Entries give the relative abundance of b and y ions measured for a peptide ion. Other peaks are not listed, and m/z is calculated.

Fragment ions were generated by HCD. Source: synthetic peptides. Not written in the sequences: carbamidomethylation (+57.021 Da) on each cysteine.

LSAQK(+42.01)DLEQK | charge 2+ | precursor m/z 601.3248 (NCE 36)
  MZ=147.113|INT=57 [y1]
  MZ=201.123|INT=56 [b2]
  MZ=272.160|INT=3 [b3]
  MZ=275.171|INT=53 [y2]
  MZ=400.219|INT=13 [b4]
  MZ=401.719|INT=3 [y6^2]
  MZ=404.214|INT=34 [y3]
  MZ=465.748|INT=12 [y7^2]
  MZ=501.267|INT=4 [y8^2]
  MZ=517.298|INT=53 [y4]
  MZ=528.272|INT=22 [b9^2]
  MZ=570.325|INT=3 [b5]
  MZ=632.325|INT=77 [y5]
  MZ=685.352|INT=16 [b6]
  MZ=802.430|INT=100 [y6]
  MZ=930.489|INT=24 [y7]
  MZ=1001.526|INT=43 [y8]
  MZ=1088.558|INT=39 [y9]

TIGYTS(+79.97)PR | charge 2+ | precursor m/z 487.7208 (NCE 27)
  MZ=175.119|INT=4 [y1]
  MZ=215.139|INT=28 [b2]
  MZ=272.172|INT=23 [y2]
  MZ=437.197|INT=3 [y7^2]
  MZ=540.218|INT=7 [y4]
  MZ=703.270|INT=6 [b6]
  MZ=760.303|INT=100 [y6]
  MZ=873.387|INT=1 [y7]

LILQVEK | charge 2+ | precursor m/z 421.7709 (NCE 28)
  MZ=147.113|INT=4 [y1]
  MZ=227.175|INT=18 [b2]
  MZ=276.155|INT=8 [y2]
  MZ=308.687|INT=1 [y5^2]
  MZ=365.229|INT=1 [y6^2]
  MZ=375.224|INT=14 [y3]
  MZ=503.282|INT=8 [y4]
  MZ=616.366|INT=100 [y5]
  MZ=729.451|INT=19 [y6]

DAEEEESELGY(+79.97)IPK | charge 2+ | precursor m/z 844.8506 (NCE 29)
  MZ=147.113|INT=15 [y1]
  MZ=187.071|INT=39 [b2]
  MZ=244.166|INT=100 [y2]
  MZ=316.114|INT=42 [b3]
  MZ=357.250|INT=27 [y3]
  MZ=445.157|INT=14 [b4]
  MZ=574.199|INT=16 [b5]
  MZ=600.279|INT=9 [y4]
  MZ=657.301|INT=91 [y5]
  MZ=703.242|INT=9 [b6]
  MZ=770.385|INT=48 [y6]
  MZ=986.459|INT=75 [y8]
  MZ=1115.502|INT=34 [y9]
  MZ=1244.545|INT=27 [y10]
  MZ=1373.587|INT=10 [y11]

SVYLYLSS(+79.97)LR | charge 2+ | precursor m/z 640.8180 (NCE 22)
  MZ=175.119|INT=6 [y1]
  MZ=187.108|INT=28 [b2]
  MZ=288.203|INT=7 [y2]
  MZ=350.171|INT=60 [b3]
  MZ=409.694|INT=3 [y6^2]
  MZ=455.201|INT=15 [y3]
  MZ=463.255|INT=34 [b4]
  MZ=466.236|INT=3 [y7^2]
  MZ=542.233|INT=30 [y4]
  MZ=547.768|INT=53 [y8^2]
  MZ=626.318|INT=16 [b5]
  MZ=655.317|INT=49 [y5]
  MZ=739.403|INT=8 [b6]
  MZ=818.381|INT=100 [y6]
  MZ=826.435|INT=3 [b7]
  MZ=931.465|INT=35 [y7]
  MZ=1094.528|INT=47 [y8]

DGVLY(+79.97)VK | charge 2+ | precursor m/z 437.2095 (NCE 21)
  MZ=147.113|INT=4 [y1]
  MZ=173.056|INT=7 [b2]
  MZ=246.181|INT=6 [y2]
  MZ=272.124|INT=26 [b3]
  MZ=301.651|INT=7 [y4^2]
  MZ=351.185|INT=16 [y5^2]
  MZ=379.696|INT=2 [y6^2]
  MZ=385.208|INT=4 [b4]
  MZ=489.211|INT=32 [y3]
  MZ=602.295|INT=100 [y4]
  MZ=701.363|INT=10 [y5]
  MZ=758.385|INT=3 [y6]

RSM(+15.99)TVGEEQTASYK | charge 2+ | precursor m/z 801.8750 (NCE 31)
  MZ=147.113|INT=68 [y1]
  MZ=310.176|INT=95 [y2]
  MZ=397.208|INT=100 [y3]
  MZ=453.703|INT=16 [b8^2]
  MZ=468.245|INT=46 [y4]
  MZ=492.223|INT=6 [b4]
  MZ=568.256|INT=53 [b10^2]
  MZ=569.293|INT=33 [y5]
  MZ=591.292|INT=39 [b5]
  MZ=603.775|INT=6 [b11^2]
  MZ=647.291|INT=7 [b12^2]
  MZ=697.352|INT=24 [y6]
  MZ=777.356|INT=41 [b7]
  MZ=826.394|INT=15 [y7]
  MZ=906.399|INT=48 [b8]
  MZ=1012.458|INT=14 [y9]
  MZ=1034.457|INT=31 [b9]
  MZ=1111.527|INT=5 [y10]
  MZ=1135.505|INT=20 [b10]
  MZ=1206.542|INT=31 [b11]
  MZ=1212.574|INT=8 [y11]
  MZ=1293.574|INT=44 [b12]
  MZ=1456.637|INT=20 [b13]

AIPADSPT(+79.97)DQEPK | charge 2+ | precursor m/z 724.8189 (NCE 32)
  MZ=147.113|INT=6 [y1]
  MZ=185.128|INT=6 [b2]
  MZ=244.166|INT=44 [y2]
  MZ=501.267|INT=14 [y4]
  MZ=616.294|INT=10 [y5]
  MZ=632.758|INT=100 [y11^2]
  MZ=894.360|INT=12 [y7]
  MZ=981.392|INT=15 [y8]
  MZ=1096.419|INT=24 [y9]
  MZ=1167.457|INT=15 [y10]
  MZ=1264.509|INT=14 [y11]

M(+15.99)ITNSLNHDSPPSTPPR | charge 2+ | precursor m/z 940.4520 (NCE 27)
  MZ=175.119|INT=6 [y1]
  MZ=261.127|INT=19 [b2]
  MZ=362.174|INT=6 [b3]
  MZ=369.224|INT=100 [y3]
  MZ=470.272|INT=12 [y4]
  MZ=563.249|INT=19 [b5]
  MZ=654.357|INT=12 [y6]
  MZ=676.333|INT=12 [b6]
  MZ=702.847|INT=6 [y13^2]
  MZ=751.410|INT=100 [y7]
  MZ=759.868|INT=19 [y14^2]
  MZ=790.376|INT=12 [b7]
  MZ=810.392|INT=75 [y15^2]
  MZ=838.442|INT=88 [y8]
  MZ=866.934|INT=6 [y16^2]
  MZ=927.435|INT=19 [b8]
  MZ=953.469|INT=50 [y9]
  MZ=1042.462|INT=50 [b9]
  MZ=1090.528|INT=50 [y10]
  MZ=1129.494|INT=50 [b10]
  MZ=1204.571|INT=56 [y11]
  MZ=1317.655|INT=19 [y12]
  MZ=1404.687|INT=12 [y13]
  MZ=1511.679|INT=19 [b14]
  MZ=1518.729|INT=12 [y14]
  MZ=1619.777|INT=12 [y15]

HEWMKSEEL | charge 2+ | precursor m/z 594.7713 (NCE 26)
  MZ=132.102|INT=9 [y1]
  MZ=261.145|INT=9 [y2]
  MZ=267.109|INT=100 [b2]
  MZ=453.188|INT=22 [b3]
  MZ=464.703|INT=17 [b7^2]
  MZ=477.219|INT=4 [y4]
  MZ=529.224|INT=70 [b8^2]
  MZ=584.229|INT=35 [b4]
  MZ=605.314|INT=17 [y5]
  MZ=712.324|INT=17 [b5]
  MZ=736.355|INT=22 [y6]
  MZ=799.356|INT=4 [b6]
  MZ=922.434|INT=87 [y7]
  MZ=928.398|INT=17 [b7]
  MZ=1051.476|INT=48 [y8]
  MZ=1057.441|INT=4 [b8]

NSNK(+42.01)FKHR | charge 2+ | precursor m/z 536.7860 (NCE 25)
  MZ=175.119|INT=69 [y1]
  MZ=202.082|INT=20 [b2]
  MZ=312.178|INT=100 [y2]
  MZ=436.248|INT=60 [y6^2]
  MZ=440.273|INT=29 [y3]
  MZ=479.764|INT=74 [y7^2]
  MZ=486.231|INT=41 [b4]
  MZ=587.341|INT=49 [y4]
  MZ=633.299|INT=21 [b5]
  MZ=757.447|INT=24 [y5]
  MZ=761.394|INT=15 [b6]
  MZ=871.490|INT=27 [y6]
  MZ=898.453|INT=7 [b7]

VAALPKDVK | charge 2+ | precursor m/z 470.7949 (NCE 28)
  MZ=147.113|INT=20 [y1]
  MZ=171.113|INT=58 [b2]
  MZ=242.150|INT=73 [b3]
  MZ=246.181|INT=100 [y2]
  MZ=293.682|INT=6 [y5^2]
  MZ=350.224|INT=6 [y6^2]
  MZ=355.234|INT=8 [b4]
  MZ=361.208|INT=6 [y3]
  MZ=385.742|INT=17 [y7^2]
  MZ=421.261|INT=36 [y8^2]
  MZ=489.303|INT=3 [y4]
  MZ=586.356|INT=89 [y5]
  MZ=695.409|INT=45 [b7]
  MZ=699.440|INT=16 [y6]
  MZ=770.477|INT=49 [y7]
  MZ=794.477|INT=4 [b8]
  MZ=841.514|INT=21 [y8]

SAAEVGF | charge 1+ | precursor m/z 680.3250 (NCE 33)
  MZ=159.076|INT=32 [b2]
  MZ=166.086|INT=13 [y1]
  MZ=223.108|INT=24 [y2]
  MZ=230.114|INT=69 [b3]
  MZ=322.176|INT=13 [y3]
  MZ=359.156|INT=100 [b4]
  MZ=458.225|INT=10 [b5]